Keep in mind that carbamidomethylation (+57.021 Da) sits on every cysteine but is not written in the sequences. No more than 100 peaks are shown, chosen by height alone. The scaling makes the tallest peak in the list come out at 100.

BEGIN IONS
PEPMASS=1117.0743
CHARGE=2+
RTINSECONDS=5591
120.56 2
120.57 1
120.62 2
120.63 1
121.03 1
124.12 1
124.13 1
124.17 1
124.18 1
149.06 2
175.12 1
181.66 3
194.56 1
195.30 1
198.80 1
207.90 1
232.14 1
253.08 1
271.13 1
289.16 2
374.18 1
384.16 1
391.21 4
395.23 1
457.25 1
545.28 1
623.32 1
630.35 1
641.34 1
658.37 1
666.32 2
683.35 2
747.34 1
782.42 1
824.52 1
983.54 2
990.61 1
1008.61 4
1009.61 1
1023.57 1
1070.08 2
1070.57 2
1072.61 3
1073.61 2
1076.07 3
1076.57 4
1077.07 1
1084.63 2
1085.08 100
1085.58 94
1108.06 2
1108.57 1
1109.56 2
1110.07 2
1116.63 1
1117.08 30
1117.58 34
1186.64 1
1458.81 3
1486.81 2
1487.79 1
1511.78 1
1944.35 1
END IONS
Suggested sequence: FSRPGLPVEYLQVPSPSM[+15.9949]GR
ID confidence: 0.60
Other contenders: something unlisted, probability 0.40
Ion assignments: 175.12 = y1 | 232.14 = y2 | 374.18 = b3-NH3 | 391.21 = b3 | 545.28 = b5 | 641.34 = b6-NH3 | 658.37 = b6 | 683.35 = y7-CH4SO | 747.34 = y7 | 782.42 = y8-CH4SO | 983.54 = b9 | 1085.08 = parent-CH4SO++ | 1085.58 = parent-CH4SO++ 13C | 1108.06 = parent-H2O++ | 1108.57 = parent-H2O++ 13C | 1117.08 = parent++ | 1117.58 = parent++ 13C | 1458.81 = a13 | 1486.81 = b13 | 1511.78 = y14-CH4SO

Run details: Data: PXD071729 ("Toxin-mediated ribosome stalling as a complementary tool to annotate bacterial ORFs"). Source species: Mycobacterium tuberculosis H37Rv. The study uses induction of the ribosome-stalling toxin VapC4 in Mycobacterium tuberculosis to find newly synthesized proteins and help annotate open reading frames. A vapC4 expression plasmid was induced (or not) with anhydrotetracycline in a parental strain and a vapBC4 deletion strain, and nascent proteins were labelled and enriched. Peptides were generated by digestion with trypsin. Analysis was carried out on Orbitrap Eclipse.